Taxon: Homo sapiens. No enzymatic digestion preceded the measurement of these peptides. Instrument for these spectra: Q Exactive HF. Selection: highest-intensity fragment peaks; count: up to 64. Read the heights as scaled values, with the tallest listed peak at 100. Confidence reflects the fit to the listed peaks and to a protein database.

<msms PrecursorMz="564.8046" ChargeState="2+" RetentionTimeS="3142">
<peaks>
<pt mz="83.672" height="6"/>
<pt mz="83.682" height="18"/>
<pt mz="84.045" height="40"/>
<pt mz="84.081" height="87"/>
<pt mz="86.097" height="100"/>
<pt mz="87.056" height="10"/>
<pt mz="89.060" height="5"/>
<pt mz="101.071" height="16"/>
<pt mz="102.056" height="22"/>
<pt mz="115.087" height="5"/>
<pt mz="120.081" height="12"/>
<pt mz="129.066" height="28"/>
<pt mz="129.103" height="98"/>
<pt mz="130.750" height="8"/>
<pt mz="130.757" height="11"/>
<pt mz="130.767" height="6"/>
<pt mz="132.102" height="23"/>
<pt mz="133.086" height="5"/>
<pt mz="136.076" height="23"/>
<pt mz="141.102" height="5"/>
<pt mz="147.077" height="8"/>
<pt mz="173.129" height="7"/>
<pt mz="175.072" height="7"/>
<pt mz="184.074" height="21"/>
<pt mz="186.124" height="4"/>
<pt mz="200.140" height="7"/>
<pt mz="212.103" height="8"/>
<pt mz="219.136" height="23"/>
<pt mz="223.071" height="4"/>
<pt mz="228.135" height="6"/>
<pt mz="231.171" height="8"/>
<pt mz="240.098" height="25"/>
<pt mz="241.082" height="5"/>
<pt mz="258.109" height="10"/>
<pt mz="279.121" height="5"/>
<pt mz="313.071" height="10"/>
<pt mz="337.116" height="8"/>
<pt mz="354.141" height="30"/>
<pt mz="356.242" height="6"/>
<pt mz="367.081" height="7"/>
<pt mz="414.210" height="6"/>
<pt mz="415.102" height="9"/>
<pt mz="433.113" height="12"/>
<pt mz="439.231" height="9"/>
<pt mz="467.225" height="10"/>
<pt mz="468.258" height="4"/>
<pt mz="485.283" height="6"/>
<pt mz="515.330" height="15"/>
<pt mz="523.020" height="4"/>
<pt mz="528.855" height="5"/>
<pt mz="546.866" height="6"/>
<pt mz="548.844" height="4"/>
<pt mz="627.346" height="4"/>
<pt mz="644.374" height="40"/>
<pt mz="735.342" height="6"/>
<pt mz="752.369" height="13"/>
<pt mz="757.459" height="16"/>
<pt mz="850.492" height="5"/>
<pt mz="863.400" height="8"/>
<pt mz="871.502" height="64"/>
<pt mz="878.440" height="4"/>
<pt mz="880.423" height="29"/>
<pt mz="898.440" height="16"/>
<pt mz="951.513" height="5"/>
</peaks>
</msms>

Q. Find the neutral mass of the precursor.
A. Subtract 1.00728 from the m/z and multiply the result by 2: 1127.595 Da.

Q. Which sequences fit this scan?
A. EQNLERQVL, 99%

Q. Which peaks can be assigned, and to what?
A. 84.045 is immonium E-18; 86.097 is immonium L/I; 87.056 is immonium N; 101.071 is immonium Q; 102.056 is a(1); 132.102 is y(1); 200.140 is internal NL-28; 228.135 is internal NL; 231.171 is y(2); 240.098 is b(2)-18; 241.082 is b(2)-17; 258.109 is b(2); 354.141 is b(3)-18; 414.210 is internal ERQ; 467.225 is b(4)-18; 515.330 is y(4); 627.346 is y(5)-17; 644.374 is y(5); 752.369 is b(6)-18; 757.459 is y(6); 871.502 is y(7); 880.423 is b(7)-18; 898.440 is b(7)

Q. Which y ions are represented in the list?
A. y1, y2, y4, y5, y6 and y7.

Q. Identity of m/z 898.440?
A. m/z 898.440, ion b(7), the first 7 residues (EQNLERQ), charge 1+.

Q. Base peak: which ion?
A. The m/z 86.097 peak is immonium L/I, meaning the immonium ion of leucine or isoleucine.

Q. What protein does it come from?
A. Genetic suppressor element 1 (GSE1, Q14687), residues 1139 to 1147.